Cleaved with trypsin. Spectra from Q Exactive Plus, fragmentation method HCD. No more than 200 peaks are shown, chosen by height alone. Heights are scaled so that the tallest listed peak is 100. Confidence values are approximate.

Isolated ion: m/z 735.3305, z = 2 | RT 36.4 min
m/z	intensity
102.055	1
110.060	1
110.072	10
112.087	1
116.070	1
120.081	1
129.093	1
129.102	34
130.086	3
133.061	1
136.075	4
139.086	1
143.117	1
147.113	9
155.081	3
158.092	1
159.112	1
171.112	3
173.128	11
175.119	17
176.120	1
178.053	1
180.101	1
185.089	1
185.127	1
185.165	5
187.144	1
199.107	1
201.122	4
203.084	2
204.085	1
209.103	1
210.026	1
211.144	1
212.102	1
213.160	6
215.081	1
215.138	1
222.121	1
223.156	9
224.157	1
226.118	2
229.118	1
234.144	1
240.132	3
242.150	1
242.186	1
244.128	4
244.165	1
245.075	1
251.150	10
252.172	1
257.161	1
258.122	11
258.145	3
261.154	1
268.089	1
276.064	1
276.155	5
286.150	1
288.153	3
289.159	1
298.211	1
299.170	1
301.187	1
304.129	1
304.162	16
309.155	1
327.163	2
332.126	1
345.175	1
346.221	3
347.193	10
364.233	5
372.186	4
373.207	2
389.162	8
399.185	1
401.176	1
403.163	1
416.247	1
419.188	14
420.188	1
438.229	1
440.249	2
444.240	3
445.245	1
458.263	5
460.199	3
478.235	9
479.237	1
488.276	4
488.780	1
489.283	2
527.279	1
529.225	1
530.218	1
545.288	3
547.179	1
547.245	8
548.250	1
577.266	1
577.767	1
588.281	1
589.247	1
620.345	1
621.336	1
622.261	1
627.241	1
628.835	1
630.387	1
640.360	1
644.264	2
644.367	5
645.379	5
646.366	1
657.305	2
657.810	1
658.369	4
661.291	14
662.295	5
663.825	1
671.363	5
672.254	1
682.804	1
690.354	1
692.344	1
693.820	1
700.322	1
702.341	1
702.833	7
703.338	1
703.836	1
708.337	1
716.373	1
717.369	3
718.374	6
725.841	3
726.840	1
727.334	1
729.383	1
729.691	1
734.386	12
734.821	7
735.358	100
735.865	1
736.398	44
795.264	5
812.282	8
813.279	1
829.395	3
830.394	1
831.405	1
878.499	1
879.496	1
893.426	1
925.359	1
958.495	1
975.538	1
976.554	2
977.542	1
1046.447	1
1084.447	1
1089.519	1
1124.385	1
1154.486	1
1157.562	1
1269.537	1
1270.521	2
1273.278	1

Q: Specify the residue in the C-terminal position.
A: Arginine (R).

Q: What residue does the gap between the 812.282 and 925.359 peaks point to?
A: A difference of 113.077 is observed; it matches leucine or isoleucine (L/I), residue mass 113.084.

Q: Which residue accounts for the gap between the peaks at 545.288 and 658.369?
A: The two peaks differ by 113.081; this matches leucine or isoleucine (L/I), residue mass 113.084.

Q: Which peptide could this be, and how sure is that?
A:
1. SIKDTIC[Trioxidation]NQDER (0.90)

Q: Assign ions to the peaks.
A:
ion	m/z
y(1) +R	175.12
y(2) +E	304.16
y(3) +D	419.19
y(4) +Q	547.25
y(5) +N	661.29
y(6) +C[Trioxidation]	812.28
y(7) +I	925.36
y(10) +KDT	1269.54
b(2) +SI	201.12
b(4) +KD	444.24
b(5) +T	545.29
b(6) +I	658.37
y(1)-NH3	158.09
y(2)-H2O	286.15
y(3)-H2O	401.18
y(4)-H2O	529.23
y(4)-NH3	530.22
y(5)-NH3	644.26
y(6)-NH3	795.26
y(11)-H2O++	682.80
b(5)-H2O	527.28
b(6)-H2O	640.36
a(2)	173.13
a(4)	416.25
KDT-H2O internal	327.16
KDT internal	345.18
IKDT internal	458.26
imm E	102.06
imm R-NH3	112.09
y(1) iso1	176.12
y(3) iso1	420.19
b(4) iso1	445.25
y(4) iso1	548.25
y(5) iso1	662.30
y(6) iso1	813.28

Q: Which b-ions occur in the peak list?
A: b2, b4, b5 and b6.